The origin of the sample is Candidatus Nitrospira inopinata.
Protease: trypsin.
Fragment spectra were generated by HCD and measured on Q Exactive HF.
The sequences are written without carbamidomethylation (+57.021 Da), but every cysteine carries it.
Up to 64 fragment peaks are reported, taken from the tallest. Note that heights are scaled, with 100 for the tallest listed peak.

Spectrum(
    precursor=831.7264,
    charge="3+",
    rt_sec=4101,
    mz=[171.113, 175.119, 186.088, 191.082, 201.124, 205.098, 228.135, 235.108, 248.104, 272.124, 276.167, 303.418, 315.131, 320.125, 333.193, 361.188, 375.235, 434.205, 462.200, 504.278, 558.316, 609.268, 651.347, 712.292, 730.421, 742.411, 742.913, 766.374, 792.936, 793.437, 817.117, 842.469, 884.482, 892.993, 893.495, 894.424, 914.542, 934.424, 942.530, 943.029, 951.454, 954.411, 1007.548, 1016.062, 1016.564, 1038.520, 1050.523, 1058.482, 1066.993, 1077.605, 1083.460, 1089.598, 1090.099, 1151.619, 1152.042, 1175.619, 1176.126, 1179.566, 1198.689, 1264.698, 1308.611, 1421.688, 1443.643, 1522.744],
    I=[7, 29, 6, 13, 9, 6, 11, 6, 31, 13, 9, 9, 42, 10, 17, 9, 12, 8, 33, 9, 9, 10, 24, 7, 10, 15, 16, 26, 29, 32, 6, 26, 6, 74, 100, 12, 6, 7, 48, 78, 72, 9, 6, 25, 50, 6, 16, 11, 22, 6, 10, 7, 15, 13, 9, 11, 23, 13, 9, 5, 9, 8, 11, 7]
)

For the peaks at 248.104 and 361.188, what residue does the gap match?
With a residue mass of 113.084, leucine or isoleucine (L/I) matches the gap of 113.084.

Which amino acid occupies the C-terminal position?
Arginine, R.

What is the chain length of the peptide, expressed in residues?
22 residues long.

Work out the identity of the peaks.
175.119 (y1), 191.082 (b1), 228.135 (GIG internal), 248.104 (b2), 276.167 (y2), 333.193 (a3), 361.188 (b3), 375.235 (y3), 504.278 (y4), 651.347 (y5), 766.374 (y6), 894.424 (y7), 934.424 (y8-NH3), 951.454 (y8), 1050.523 (y9), 1058.482 (y19-NH3++), 1066.993 (y19++), 1152.042 (y21++), 1179.566 (y10), 1308.611 (y11), 1421.688 (y12), 1443.643 (b13), 1522.744 (y13)

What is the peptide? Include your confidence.
(+43.01)-FGIGEATDHTLEEVGQDFEVTR (confidence 90%)

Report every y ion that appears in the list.
y1, y2, y3, y4, y5, y6, y7, y8, y9, y10, y11, y12, y13, y19 and y21.

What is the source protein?
RNA polymerase sigma factor SigA (rpoD, A0A0S4KPI9), residues 554 to 575.

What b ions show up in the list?
b1, b2, b3 and b13.

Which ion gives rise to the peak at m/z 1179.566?
The ion y10 gives the peak at m/z 1179.566; it corresponds to the last 10 residues (EVGQDFEVTR), charge 1+.